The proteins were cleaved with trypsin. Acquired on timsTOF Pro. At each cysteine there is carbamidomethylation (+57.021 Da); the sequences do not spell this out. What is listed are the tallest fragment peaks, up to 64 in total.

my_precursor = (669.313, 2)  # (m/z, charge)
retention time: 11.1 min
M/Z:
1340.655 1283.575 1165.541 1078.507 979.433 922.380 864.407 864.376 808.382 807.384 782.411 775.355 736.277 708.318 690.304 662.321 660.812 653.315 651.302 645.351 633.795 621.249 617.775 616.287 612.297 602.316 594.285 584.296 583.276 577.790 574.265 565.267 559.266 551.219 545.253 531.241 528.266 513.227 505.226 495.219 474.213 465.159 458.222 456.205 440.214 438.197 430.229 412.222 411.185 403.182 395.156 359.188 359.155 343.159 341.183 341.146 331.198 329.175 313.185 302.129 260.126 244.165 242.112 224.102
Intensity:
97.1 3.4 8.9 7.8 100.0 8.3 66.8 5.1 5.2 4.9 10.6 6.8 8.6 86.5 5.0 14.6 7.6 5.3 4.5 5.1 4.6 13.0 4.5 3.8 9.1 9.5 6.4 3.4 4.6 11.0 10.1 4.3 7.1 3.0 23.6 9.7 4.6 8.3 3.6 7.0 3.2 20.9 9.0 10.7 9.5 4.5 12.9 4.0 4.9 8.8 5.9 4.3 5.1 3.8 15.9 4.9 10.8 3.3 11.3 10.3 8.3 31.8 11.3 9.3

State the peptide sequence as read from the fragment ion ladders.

For the precursor at m/z 669.313 in charge state 2+, the neutral mass is 1336.611 Da.

y ladder, read from the C-terminal end, beginning with water plus a proton (19.018):
y2 244.165: +225.147 = a gap that fits K + P (order open)
y ion 430.229: +186.064 = a gap that fits W, or A + D, or E + G (order open)
y ion 545.253: +115.024 = D
y ion 708.318: +163.065 = Y
y ion 807.384: +99.066 = V
y ion 864.407: +57.023 = G
y ion 1078.507: +214.100 = a gap that fits D + V (order open)
y ion 1165.541: +87.034 = S
From the last y ion to the whole peptide (MH+): 172.08 = a gap that fits A + T (order open)

b series read N-terminus first; origin at a proton (1.007):
b ion 260.126: +259.119 = a gap that fits C(+57.02) + V, or K + M, or M + Q (order open)
b ion 359.188: +99.062 = V
b ion 474.213: +115.025 = D
b ion 531.241: +57.028 = G
b ion 979.433: +448.192 = a gap (residues unknown)
Remainder from the last b ion to MH+ minus water: 340.18 = a gap (residues unknown)

Given the precursor mass, the b ion at 979.433 and the y ion at 430.229 break bonds that are 71.04 apart: A
Given the precursor mass, the b ion at 979.433 and the y ion at 244.165 break bonds that are 115.03 apart: D

That gives (172.08 Da)SVDGVYDAD(225.147 Da); these steps do not settle the rest.

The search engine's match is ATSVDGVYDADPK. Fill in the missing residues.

AT weighs 172.085, for the gap of 172.08.
PK weighs 225.148, for the gap of 225.147.
Peptide mass: 1336.615 Da (calculated).

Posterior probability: 99%
Fragment assignments:
- b10, 979.43
- y6, 708.32
- y8, 864.41
- y2, 244.17
- y5, 545.25
- int. YDAD, 465.16
- b4-18, 341.18
- y4, 430.23
- b3-18, 242.11
- a4, 331.20
- b5-18, 456.21
- y11-18^2+, 574.27
- b6, 531.24
- b7-18, 612.30
- y11, 1165.54
- int. TSVD, 403.18
- b3, 260.13
- b6-18, 513.23
- y10, 1078.51
- prec-17^2+, 660.81
- b8-18, 775.36
- int. SVDG, 359.16
- y6-18, 690.30
- y7, 807.38
- y12^2+, 633.80
- y11^2+, 583.28
- b4, 359.19
- y4-18, 412.22
- b5, 474.21